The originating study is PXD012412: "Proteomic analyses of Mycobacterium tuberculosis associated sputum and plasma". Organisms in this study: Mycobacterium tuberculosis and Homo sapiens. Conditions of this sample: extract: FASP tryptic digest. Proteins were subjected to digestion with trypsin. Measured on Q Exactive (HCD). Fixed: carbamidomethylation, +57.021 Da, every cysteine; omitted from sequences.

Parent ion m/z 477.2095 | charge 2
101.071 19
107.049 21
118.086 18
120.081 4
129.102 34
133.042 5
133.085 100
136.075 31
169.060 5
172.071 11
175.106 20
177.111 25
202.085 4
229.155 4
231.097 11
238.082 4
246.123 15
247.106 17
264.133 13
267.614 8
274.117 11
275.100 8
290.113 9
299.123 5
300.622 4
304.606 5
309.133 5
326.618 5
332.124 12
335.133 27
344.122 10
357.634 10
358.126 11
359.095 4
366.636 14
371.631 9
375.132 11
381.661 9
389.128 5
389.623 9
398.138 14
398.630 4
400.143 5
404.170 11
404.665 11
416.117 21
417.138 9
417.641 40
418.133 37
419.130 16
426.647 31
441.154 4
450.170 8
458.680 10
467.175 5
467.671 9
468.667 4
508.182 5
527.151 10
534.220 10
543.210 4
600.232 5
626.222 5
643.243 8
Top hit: no reliable match
Observed mass: 952.404 Da